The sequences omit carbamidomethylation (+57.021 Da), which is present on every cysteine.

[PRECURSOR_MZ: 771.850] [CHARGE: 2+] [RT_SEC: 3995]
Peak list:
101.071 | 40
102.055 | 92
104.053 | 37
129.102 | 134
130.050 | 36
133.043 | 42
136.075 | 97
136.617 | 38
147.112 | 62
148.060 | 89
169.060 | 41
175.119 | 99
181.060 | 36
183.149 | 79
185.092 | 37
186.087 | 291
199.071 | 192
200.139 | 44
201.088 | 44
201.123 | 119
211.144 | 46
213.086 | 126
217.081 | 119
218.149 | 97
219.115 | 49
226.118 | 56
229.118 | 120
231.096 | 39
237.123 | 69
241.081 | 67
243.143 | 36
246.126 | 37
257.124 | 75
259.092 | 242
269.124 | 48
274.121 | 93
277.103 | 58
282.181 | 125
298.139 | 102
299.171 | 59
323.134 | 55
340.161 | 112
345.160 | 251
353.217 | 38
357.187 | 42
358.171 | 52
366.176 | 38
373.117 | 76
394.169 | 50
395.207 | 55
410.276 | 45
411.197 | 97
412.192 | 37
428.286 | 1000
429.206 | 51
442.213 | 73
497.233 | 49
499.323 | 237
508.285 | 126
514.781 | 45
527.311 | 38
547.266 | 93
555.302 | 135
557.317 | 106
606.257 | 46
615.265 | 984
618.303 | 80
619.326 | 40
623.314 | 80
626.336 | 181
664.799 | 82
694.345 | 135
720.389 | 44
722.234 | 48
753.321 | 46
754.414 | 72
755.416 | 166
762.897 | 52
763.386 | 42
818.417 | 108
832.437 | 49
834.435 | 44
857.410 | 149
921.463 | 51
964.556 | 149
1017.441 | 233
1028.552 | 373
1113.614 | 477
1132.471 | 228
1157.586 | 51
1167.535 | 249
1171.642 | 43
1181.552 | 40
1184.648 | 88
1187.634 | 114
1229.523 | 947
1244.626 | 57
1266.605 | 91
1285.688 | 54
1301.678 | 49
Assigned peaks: no ion series assigned
Call: no reliable match
Several fragments fit a peptide of similar m/z: ANATAPAINVLETEK [z=2] - y1+ 147.112, b2+ 186.087, b3+ 257.124, b4+ 358.171, b5+ 429.206, y5+ 619.326, y7+ 832.437, y10+ 1113.614, y11+ 1184.648

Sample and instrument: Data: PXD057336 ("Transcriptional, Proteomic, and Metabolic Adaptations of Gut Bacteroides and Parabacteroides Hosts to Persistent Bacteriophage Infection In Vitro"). Protein digestion was performed with trypsin. Run on Orbitrap Exploris 480, fragmented with HCD.